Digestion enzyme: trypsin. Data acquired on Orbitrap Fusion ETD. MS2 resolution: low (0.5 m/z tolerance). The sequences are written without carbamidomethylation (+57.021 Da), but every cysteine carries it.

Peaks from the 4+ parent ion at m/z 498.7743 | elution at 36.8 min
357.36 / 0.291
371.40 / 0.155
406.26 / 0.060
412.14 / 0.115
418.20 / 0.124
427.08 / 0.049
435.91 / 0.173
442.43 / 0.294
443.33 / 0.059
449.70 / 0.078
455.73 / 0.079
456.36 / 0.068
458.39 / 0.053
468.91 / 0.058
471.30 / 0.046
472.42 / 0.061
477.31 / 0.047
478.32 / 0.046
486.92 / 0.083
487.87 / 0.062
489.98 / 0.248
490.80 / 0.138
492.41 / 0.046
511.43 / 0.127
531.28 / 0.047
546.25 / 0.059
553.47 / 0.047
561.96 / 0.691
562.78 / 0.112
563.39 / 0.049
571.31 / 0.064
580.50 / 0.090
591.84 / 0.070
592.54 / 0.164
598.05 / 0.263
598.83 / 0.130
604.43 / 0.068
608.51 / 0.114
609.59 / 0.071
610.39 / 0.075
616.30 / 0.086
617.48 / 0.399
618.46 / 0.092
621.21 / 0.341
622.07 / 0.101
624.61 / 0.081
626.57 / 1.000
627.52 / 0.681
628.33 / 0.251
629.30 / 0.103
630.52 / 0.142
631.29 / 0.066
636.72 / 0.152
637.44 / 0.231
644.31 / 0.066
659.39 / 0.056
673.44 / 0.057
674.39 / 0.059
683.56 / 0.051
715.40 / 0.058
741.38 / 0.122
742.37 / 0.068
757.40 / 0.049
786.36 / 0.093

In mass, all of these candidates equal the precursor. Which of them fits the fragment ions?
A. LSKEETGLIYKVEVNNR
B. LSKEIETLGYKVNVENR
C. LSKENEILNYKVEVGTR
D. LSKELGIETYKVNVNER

D fits best. Matches among the b and y ions: 8 for A, 8 for B, 5 for C and 15 for D.

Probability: 0.99
Matched peaks:
- 371.40: b7++
- 418.20: y3+
- 435.91: b8++
- 511.43: y8++
- 561.96: y9++
- 571.31: b5+
- 617.48: y10-H2O++
- 626.57: y10++
- 741.38: b7+
- 742.37: b7+ 13C